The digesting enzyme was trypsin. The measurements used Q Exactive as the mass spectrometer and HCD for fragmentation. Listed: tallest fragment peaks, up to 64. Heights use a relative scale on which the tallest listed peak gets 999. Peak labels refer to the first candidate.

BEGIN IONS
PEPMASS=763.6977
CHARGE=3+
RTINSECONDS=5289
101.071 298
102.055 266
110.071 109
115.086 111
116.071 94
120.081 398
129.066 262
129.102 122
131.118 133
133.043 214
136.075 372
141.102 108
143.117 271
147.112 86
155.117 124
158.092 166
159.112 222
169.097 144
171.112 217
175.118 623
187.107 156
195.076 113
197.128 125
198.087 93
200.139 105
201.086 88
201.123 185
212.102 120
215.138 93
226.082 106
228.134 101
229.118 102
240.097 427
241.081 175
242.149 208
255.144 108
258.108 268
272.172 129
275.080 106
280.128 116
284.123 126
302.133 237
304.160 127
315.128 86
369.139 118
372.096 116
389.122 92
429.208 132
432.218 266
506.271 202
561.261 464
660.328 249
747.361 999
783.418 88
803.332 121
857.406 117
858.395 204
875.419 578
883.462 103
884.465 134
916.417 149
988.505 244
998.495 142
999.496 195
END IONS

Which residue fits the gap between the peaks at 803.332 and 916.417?
The distance between the peaks is 113.085, which fits the residue mass of leucine or isoleucine (L/I), 113.084.

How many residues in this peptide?
A total of 19 residues.

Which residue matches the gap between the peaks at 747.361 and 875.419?
The gap amounts to 128.058; the matching residue is glutamine (Q) at residue mass 128.059.

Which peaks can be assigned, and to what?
[(175.12, "y_1"), (304.16, "y_2"), (432.22, "y_3"), (561.26, "y_4"), (660.33, "y_5"), (747.36, "y_6"), (875.42, "y_7"), (988.51, "y_8"), (187.11, "b_2"), (302.13, "b_3"), (803.33, "b_7"), (916.42, "b_8"), (158.09, "y_1-17"), (857.41, "y_7-18"), (858.40, "y_7-17"), (429.21, "y_7-18^2+"), (169.10, "b_2-18"), (284.12, "b_3-18"), (159.11, "a_2"), (200.14, "internal NL-28"), (201.12, "internal DL-28"), (228.13, "internal NL"), (229.12, "internal DL"), (240.10, "internal QE-18"), (242.15, "internal LQ"), (258.11, "internal QE"), (275.08, "internal C(cam)N"), (389.12, "internal C(cam)NN"), (101.07, "immonium Q"), (102.06, "immonium E"), (133.04, "immonium C(cam)")]

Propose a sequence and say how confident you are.
1. VSDLC(cam)NNLQEQLQSVEQER | high, 99%

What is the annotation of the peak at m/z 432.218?
At m/z 432.218: y_3, corresponding to the last 3 residues (QER), charge 1+.

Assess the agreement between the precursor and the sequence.
theoretical_mz=763.6974; error=+0.4 ppm.

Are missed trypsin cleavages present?
No missed sites.